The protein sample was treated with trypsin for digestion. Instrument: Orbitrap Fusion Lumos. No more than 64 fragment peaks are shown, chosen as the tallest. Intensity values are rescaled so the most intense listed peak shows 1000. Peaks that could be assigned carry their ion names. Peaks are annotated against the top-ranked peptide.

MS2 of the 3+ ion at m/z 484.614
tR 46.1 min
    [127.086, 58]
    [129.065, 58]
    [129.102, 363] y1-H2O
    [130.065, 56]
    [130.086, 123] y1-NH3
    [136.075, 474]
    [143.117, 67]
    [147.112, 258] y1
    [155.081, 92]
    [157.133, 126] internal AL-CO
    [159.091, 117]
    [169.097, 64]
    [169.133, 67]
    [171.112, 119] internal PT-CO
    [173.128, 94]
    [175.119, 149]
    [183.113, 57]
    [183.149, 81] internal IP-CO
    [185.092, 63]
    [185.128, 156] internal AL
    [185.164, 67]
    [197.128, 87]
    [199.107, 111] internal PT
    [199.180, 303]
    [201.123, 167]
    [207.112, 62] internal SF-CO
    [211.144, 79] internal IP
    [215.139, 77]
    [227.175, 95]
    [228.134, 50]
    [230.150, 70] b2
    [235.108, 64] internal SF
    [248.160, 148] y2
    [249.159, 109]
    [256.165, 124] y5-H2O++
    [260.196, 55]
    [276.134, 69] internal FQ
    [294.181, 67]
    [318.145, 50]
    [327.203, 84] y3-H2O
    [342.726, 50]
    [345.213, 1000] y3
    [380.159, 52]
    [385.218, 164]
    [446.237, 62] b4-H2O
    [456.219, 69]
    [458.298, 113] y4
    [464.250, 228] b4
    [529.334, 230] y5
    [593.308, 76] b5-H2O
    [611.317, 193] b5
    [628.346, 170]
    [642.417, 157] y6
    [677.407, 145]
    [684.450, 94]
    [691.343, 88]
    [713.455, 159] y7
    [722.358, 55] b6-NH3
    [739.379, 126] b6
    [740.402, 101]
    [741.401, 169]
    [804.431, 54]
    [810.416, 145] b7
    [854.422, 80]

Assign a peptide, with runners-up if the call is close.
KTSFFQALAIPTK
Probability correct: 0.99

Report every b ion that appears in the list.
b2, b4, b5, b6 and b7.

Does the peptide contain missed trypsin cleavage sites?
The missed-cleavage count is 1, with no cut after K1.

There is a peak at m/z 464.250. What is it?
m/z 464.250 = b4; the first 4 residues (KTSF), charge 1+.

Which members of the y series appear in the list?
y1, y2, y3, y4, y5, y6 and y7.